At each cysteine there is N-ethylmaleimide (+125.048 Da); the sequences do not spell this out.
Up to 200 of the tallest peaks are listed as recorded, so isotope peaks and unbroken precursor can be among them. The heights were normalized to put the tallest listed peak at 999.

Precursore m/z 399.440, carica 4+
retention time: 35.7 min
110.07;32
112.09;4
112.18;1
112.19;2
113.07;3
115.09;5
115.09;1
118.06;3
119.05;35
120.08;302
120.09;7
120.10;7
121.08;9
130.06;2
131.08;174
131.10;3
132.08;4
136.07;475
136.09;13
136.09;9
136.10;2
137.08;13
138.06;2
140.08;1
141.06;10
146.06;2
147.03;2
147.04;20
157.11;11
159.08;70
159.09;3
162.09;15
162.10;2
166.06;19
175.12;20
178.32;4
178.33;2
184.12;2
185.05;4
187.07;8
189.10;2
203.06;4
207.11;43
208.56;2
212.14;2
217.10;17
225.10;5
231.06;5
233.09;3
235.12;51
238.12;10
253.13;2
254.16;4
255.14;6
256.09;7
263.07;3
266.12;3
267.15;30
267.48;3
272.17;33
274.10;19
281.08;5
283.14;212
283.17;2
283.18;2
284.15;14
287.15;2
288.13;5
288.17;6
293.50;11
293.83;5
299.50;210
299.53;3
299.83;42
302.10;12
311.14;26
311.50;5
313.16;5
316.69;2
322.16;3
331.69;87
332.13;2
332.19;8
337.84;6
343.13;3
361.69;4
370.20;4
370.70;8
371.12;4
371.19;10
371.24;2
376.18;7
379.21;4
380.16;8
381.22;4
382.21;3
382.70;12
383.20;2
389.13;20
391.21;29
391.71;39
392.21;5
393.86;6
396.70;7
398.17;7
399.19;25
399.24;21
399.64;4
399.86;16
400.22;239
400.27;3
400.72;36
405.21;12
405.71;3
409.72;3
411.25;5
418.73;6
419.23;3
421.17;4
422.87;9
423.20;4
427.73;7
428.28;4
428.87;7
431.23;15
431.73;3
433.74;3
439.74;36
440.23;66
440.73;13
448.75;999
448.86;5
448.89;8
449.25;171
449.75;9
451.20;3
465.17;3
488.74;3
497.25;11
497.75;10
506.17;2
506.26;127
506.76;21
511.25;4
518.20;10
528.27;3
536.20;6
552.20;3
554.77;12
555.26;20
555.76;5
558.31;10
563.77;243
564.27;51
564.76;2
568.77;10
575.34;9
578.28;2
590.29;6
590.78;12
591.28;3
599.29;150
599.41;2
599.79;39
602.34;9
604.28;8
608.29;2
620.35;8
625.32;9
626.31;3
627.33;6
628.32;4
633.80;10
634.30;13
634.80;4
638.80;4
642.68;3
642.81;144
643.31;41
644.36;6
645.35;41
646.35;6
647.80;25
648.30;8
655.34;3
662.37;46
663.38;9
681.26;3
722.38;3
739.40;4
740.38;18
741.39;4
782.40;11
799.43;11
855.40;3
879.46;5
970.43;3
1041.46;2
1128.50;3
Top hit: YFSADDPHSFRPR, secure, 99%
PTMs: none
Chemical formula: C72H99N21O21
Theoretical neutral mass: 1593.7324 Da
Observed mass: 1593.731 Da
Order not fixed by the main ion series: Y1-F2
Fragment annotation:
  175.12 y1
  272.17 y2
  428.28 y3
  575.34 y4
  288.17 y4²⁺
  662.37 y5
  331.69 y5²⁺
  799.43 y6
  267.15 y6³⁺
  448.75 y7²⁺
  299.50 y7³⁺
  506.26 y8²⁺
  337.84 y8³⁺
  563.77 y9²⁺
  376.18 y9³⁺
  599.29 y10²⁺
  642.81 y11²⁺
  428.87 y11³⁺
  311.14 b2
  157.11 y1-H2O
  254.16 y2-H2O
  255.14 y2-NH3
  411.25 y3-NH3
  558.31 y4-NH3
  644.36 y5-H2O
  645.35 y5-NH3
  782.40 y6-NH3
  391.21 y6-H2O²⁺
  391.71 y6-NH3²⁺
  879.46 y7-NH3
  439.74 y7-H2O²⁺
  440.23 y7-NH3²⁺
  497.25 y8-H2O²⁺
  497.75 y8-NH3²⁺
  554.77 y9-H2O²⁺
  555.26 y9-NH3²⁺
  590.29 y10-H2O²⁺
  590.78 y10-NH3²⁺
  633.80 y11-H2O²⁺
  634.30 y11-NH3²⁺
  380.16 b3-H2O
  451.20 b4-H2O
  283.14 a2
  131.08 SA-CO internal
  141.06 SA-H2O internal
  159.08 SA internal
  187.07 AD internal
  203.06 DD-CO internal
  225.10 HS internal
  231.06 DD internal
  235.12 PH internal
  256.09 SAD-H2O internal
  274.10 SAD internal
  302.10 ADD internal
  389.13 SADD internal
  421.17 FSAD internal
  465.17 DDPH internal
  528.27 HSFR internal
  625.32 PHSFR internal
  110.07 imm(H)
  112.09 imm(R-NH3)
  120.08 imm(F)
  136.07 imm(Y)
  121.08 imm(F) isotope
  132.08 SA-CO internal isotope
  267.48 y6³⁺ isotope
  284.15 a2 isotope
  299.83 y7³⁺ isotope
  332.19 y5²⁺ isotope
  392.21 y6-NH3²⁺ isotope
  440.73 y7-NH3²⁺ isotope
  449.25 y7²⁺ isotope
  449.75 y7²⁺ 2nd isotope
  506.76 y8²⁺ isotope
  555.76 y9-NH3²⁺ isotope
  564.27 y9²⁺ isotope
  591.28 y10-NH3²⁺ isotope
  599.79 y10²⁺ isotope
  634.80 y11-NH3²⁺ isotope
  643.31 y11²⁺ isotope
  646.35 y5-NH3 isotope
  663.38 y5 isotope

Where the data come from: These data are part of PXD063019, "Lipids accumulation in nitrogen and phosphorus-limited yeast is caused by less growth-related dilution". Species listed for the study: Yarrowia lipolytica and Rhodotorula toruloides. Experimental condition: strain: IFO0880; material: cells; method: label-free data-dependent acquisition, Orbitrap Fusion Lumos. Digest: trypsin. These are HCD spectra.